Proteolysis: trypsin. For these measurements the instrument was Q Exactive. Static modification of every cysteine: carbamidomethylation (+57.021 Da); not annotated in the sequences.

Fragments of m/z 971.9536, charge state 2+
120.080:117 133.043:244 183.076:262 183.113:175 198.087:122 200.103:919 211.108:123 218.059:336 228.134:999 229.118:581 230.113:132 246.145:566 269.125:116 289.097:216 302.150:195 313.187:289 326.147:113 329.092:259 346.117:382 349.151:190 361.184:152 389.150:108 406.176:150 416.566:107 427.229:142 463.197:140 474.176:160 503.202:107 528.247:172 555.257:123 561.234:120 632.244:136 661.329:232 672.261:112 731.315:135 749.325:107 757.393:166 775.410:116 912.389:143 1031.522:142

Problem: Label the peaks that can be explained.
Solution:
m/z 246.145: y2
m/z 406.176: y3
m/z 463.197: y4
m/z 749.325: y7
m/z 912.389: y8
m/z 200.103: b2
m/z 313.187: b3
m/z 427.229: b4
m/z 661.329: b6
m/z 1031.522: b9
m/z 228.134: y2-H2O
m/z 229.118: y2-NH3
m/z 389.150: y3-NH3
m/z 731.315: y7-H2O
m/z 183.076: b2-NH3
m/z 757.393: b7-NH3
m/z 218.059: internal-GC
m/z 230.113: internal-TQ
m/z 289.097: internal-CQ
m/z 346.117: internal-QGC
m/z 349.151: internal-NSF
m/z 474.176: internal-QGCQ
m/z 120.080: F immonium
m/z 133.043: C(cam) immonium

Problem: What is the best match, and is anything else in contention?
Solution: {"AQLNSFLQEYGTQGCQV": "99%"}

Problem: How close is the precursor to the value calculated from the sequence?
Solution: Calc. m/z 971.9518, error +1.8 ppm.